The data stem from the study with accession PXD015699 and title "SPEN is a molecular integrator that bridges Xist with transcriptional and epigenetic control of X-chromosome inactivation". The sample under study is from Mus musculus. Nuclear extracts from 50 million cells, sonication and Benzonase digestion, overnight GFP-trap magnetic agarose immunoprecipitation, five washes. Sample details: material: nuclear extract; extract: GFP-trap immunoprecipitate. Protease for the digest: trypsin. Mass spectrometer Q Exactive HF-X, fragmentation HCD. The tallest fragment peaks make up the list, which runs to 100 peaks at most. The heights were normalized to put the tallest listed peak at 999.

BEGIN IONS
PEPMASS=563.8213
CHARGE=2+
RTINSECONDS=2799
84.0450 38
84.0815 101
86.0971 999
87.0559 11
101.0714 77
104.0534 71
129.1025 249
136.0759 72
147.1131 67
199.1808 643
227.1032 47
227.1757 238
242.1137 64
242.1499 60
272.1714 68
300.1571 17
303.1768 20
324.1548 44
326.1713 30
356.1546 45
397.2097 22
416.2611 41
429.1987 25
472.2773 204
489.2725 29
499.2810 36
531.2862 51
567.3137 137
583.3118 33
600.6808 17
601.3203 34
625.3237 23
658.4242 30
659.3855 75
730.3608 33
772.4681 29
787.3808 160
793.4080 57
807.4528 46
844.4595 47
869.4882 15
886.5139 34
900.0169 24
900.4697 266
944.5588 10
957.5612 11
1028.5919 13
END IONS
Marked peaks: y(1) +K 147.1131; y(4) +PVE 472.2773; y(5) +E 601.3203; y(6) +E 730.3608; y(7) +G 787.3808; y(8) +L 900.4697; b(2) +LI 227.1757; y(1)-H2O 129.1025; y(5)-H2O 583.3118; a(2) 199.1808; internal EP 227.1032; internal LGE 300.1571; internal EPV 326.1713; internal LGEE 429.1987; E-H2O immonium 84.0450; K-NH3 immonium 84.0815; L/I immonium 86.0971
Top hit: LILGEEPVEK
Confidence: very strong
Other contenders: -
PTMs: none | Formula: C51H87N11O17 | Cleavages seen: 6 of 9 | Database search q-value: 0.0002 | Protein match: MORC family CW-type zinc finger protein 4 (Morc4, Q8BMD7) | Organism: Mus musculus | Neutral mass: 1125.628 Da | Stretches of unproven order: P7-E9